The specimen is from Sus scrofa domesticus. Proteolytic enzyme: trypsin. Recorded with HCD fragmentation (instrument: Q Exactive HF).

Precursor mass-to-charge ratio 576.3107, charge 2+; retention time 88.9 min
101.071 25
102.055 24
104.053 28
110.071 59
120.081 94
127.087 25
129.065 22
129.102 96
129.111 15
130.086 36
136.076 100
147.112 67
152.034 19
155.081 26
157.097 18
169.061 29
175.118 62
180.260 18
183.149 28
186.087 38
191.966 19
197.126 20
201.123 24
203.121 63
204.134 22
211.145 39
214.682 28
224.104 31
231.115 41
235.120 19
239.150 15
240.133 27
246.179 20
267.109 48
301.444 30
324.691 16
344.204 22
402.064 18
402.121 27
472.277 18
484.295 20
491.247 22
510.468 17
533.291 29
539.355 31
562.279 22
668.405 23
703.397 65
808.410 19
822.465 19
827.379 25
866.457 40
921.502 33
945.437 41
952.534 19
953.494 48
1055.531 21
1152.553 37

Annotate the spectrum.
  129.102 y1-H2O
  120.081 Imm-F
  147.112 y1
  203.121 a2
  231.115 b2
  130.086 y1-NH3
  921.502 y9
  104.053 Imm-M
  102.055 Imm-E
  491.247 y5
  204.134 y2
  562.279 y6
  344.204 b3
  808.410 y8

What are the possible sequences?
MVIFVATGEGK (prob. 99%)

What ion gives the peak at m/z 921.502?
At m/z 921.502 the ion is y9, which denotes the last 9 residues (IFVATGEGK), charge 1+.

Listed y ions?
y1, y2, y5, y6, y8 and y9.

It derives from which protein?
6-phosphogluconolactonase (PGLS, A0A286ZS31), residues 198 to 208.